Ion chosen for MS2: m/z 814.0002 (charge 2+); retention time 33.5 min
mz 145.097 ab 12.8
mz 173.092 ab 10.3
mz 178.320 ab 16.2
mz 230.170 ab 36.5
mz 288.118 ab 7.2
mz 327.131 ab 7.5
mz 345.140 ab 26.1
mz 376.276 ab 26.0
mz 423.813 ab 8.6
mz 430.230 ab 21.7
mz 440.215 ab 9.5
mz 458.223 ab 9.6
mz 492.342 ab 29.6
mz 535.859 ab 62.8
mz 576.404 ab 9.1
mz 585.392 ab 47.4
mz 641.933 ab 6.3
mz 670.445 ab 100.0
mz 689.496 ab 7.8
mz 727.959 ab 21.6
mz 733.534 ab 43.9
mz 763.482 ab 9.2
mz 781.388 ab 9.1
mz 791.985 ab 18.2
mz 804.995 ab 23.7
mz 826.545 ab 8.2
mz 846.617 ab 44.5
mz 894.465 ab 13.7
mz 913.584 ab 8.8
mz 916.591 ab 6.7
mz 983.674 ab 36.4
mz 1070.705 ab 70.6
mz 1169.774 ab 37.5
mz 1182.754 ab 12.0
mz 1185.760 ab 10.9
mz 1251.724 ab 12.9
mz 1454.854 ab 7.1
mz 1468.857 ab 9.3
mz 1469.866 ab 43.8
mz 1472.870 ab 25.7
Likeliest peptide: TADGIVSHLK[+229.1629]K[+229.1629]
Estimated confidence: confident
Share of listed intensity explained: 76%
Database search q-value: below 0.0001
Protein: Protein disulfide-isomerase A3 (PDIA3, P30101)
Position in protein: 120-130
Protein's organism: Homo sapiens
Order taken from the database: none
Matched peaks: {"376.28": "y1", "733.53": "y2", "846.62": "y3", "983.67": "y4", "1070.71": "y5", "535.86": "y5(2+)", "1169.77": "y6", "585.39": "y6(2+)", "641.93": "y7(2+)", "670.45": "y8(2+)", "727.96": "y9(2+)", "763.48": "y10(2+)", "173.09": "b2", "288.12": "b3", "345.14": "b4", "458.22": "b5", "781.39": "b8", "894.47": "b9", "1251.72": "b10", "327.13": "b4-H2O", "440.22": "b5-H2O", "145.10": "a2", "430.23": "a5", "805.00": "p-H2O(2+)", "230.17": "tag ion"}

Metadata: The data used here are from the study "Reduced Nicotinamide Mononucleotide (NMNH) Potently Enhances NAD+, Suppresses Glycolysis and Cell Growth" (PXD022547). This sample is of Homo sapiens origin. Sample details: material: cultured cells. The digestion used trypsin. The measurements used Orbitrap Fusion Lumos as the mass spectrometer and HCD for fragmentation.